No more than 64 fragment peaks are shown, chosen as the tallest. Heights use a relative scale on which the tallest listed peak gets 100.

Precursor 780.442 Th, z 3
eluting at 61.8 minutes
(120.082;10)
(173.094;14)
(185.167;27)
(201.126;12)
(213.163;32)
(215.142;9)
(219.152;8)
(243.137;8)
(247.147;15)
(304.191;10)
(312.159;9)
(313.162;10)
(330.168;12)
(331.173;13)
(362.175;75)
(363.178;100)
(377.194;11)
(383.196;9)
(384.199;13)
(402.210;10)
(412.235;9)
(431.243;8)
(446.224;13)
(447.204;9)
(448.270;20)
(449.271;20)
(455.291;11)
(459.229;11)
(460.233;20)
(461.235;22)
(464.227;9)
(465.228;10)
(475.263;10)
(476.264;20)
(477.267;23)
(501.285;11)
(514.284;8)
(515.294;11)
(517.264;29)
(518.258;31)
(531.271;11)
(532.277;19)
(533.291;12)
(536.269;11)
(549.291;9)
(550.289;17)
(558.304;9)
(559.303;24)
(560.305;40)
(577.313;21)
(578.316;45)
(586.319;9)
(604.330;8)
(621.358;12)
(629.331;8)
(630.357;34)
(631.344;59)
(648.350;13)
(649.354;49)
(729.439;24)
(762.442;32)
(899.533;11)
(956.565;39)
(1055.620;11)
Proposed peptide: VIIEVTEAAEQTVGGIVLANNAK
Posterior probability: 0.90
Modifications: none
Formula: C102H175N27O35
Share of listed intensity explained: 19%
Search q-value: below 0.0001
Neutral mass: 2338.304 Da
Fragment matches:
a2: 185.17
y2-NH3: 201.13
b2: 213.16
b4: 455.29
y5: 517.26
y6: 630.36
y7: 729.44
y9: 899.53
y10: 956.57
y11: 1055.62

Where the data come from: Sample conditions: material: bacterial cells; medium: meat simulation medium; time: exponential growth phase. The enzyme used for digestion was trypsin. The peptide ions were fragmented by HCD; the mass spectrometer was Q Exactive HF-X.